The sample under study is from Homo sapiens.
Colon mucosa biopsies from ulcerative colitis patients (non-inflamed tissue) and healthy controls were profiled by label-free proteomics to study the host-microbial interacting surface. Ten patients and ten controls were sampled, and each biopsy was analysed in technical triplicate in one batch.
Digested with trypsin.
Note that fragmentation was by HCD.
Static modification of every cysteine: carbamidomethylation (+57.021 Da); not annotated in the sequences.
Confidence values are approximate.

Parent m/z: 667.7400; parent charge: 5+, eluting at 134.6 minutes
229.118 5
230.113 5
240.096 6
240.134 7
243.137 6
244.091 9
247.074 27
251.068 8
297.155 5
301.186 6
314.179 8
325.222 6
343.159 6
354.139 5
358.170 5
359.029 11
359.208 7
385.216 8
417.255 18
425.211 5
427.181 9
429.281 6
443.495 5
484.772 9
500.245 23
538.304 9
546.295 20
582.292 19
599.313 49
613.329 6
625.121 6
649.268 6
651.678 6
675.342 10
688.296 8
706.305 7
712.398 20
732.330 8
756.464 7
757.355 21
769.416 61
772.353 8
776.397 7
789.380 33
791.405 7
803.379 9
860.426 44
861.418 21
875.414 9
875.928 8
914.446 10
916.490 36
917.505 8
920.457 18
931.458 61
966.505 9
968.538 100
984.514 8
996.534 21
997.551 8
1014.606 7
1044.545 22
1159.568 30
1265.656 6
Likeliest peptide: KQQDVLGFLEAN[Deamidated]KIGFEEKDIAANEENRK (prob. 85%); alternatively KQQDVLGFLEANKIGFEEKDIAANEENRK as its M+1 isotope (prob. 10%)
Deamidation and a 13C precursor both add about 1 Da.
Formula: C145H232N40O50
Monoisotopic mass: 3333.6841 Da
Precursor mass error: -6.1 ppm
Matched intensity: 52%
Backbone bonds with an ion: 15 of 28
Explained peaks (best match): y3 +NRK = 417.26, y4 +E = 546.30, y5 +E = 675.34, y6 +N = 789.38, y7 +A = 860.43, y8 +A = 931.46, y9 +I = 1044.55, y10 +D = 1159.57, y15++ = 875.41, b3 +KQQ = 385.22, b4 +D = 500.25, b5 +V = 599.31, b6 +L = 712.40, b7 +G = 769.42, b8 +F = 916.49, y6-NH3 = 772.35, y8-NH3 = 914.45, b2-NH3 = 240.13, b5-NH3 = 582.29, int(DI) = 229.12, int(QD) = 244.09, int(QDV) = 343.16